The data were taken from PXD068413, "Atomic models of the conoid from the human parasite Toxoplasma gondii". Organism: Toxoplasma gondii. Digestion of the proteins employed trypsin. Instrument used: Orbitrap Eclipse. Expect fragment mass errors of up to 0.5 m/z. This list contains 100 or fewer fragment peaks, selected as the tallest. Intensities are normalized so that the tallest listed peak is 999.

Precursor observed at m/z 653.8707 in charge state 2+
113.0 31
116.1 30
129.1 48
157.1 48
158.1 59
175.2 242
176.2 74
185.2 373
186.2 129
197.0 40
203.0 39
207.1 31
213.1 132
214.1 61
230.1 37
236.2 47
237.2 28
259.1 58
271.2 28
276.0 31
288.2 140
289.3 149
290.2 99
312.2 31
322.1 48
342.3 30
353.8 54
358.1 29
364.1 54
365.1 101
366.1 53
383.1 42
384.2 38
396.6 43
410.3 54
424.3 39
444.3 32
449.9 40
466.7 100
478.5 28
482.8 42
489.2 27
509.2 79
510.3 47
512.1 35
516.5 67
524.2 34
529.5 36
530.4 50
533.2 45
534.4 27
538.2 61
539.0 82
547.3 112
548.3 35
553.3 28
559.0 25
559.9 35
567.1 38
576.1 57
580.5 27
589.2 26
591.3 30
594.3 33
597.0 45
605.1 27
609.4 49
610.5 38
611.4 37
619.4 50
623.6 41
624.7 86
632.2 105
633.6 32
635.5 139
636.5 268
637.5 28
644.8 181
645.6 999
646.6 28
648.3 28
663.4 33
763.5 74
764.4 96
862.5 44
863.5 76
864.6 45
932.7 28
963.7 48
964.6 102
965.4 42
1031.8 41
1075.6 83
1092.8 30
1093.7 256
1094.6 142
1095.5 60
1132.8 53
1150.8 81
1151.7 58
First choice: RGPSGGHGLLVTR
Conf.: 98%
Error: +0.2 ppm | Cleavages seen: 4 of 12 | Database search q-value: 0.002 | Order taken from the database: P3-L10, V11-T12
Peak annotations:
y1+ 175.2
y11+ 1093.7
y11++ 547.3
y12+ 1150.8
b10+ 932.7
b10++ 466.7
y11-H2O+ 1075.6
a1+ 129.1
precursor-H2O++ 644.8
y11+ isotope 1094.6
y12+ isotope 1151.7